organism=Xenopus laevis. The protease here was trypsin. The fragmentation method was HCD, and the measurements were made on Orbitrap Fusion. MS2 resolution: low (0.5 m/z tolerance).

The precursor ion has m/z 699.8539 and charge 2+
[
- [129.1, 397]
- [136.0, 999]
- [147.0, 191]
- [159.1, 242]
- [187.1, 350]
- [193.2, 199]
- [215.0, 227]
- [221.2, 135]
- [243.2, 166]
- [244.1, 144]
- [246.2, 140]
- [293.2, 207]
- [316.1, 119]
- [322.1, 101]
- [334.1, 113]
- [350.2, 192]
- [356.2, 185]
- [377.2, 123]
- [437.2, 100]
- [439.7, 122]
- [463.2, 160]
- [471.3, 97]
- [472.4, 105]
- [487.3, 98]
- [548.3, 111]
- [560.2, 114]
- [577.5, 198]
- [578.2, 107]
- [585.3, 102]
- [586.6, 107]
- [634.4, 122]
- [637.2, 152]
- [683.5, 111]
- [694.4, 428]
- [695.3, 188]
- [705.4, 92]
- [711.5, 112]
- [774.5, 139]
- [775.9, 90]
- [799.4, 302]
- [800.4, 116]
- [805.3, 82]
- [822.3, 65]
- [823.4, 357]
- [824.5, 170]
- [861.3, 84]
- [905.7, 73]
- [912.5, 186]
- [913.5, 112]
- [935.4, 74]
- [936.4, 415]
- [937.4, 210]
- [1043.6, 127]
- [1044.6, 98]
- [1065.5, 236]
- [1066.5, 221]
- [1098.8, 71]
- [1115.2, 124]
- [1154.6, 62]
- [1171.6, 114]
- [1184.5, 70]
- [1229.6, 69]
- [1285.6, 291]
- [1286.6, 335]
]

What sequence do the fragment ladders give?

Since the precursor at m/z 699.8539 has charge 2+, its neutral mass is 1397.693 Da.

The y-ion series, read from the C-terminus, with a start of 19.018 (water plus a proton):
y1 147.0: +128.0 = K/Q
y2 246.2: +99.2 = V
y3 377.2: +131.0 = M
y5 637.2: +260.0 = a gap that could be E + M, or F + L/I, or L/I + M(+15.99), or P + Y
y6 694.4: +57.2 = G
y7 823.4: +129.0 = E
y8 936.4: +113.0 = L/I
y9 1065.5: +129.1 = E
y11 1285.6: +220.1 = a gap that could be G + Y
The last y ion falls 113.1 short of MH+, which corresponds to L/I

b ladder, read from the N-terminal end, beginning with a proton (1.007):
b? 334.1: +333.1 = a gap that could be F + W, or M(+15.99) + W
b? 463.2: +129.1 = E
b? 705.4: +242.2 = a gap that could be E + L/I, or K/Q + N

These singly charged ions give only part of the sequence: L[220.1 Da]ELEG[260.0 Da]MV(K/Q). Read L as L or I.

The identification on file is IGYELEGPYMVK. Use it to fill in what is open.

220.1: GY, 220.085 by calculation
260.0: PY, 260.116 by calculation
Calculated mass 1397.690 Da; observed 1397.693 Da.

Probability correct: 99%
Ion assignments:
136.0,immonium Y
694.4,y6
936.4,y8
129.1,y1-H2O
823.4,y7
1285.6,y11
1065.5,y9
937.4,y8 M+1
147.0,y1
695.3,y6 M+1
824.5,y7 M+1
463.2,b4
637.2,y5
246.2,y2
377.2,y3
316.1,b3-H2O
334.1,b3
548.3,a5
705.4,b6
805.3,y7-H2O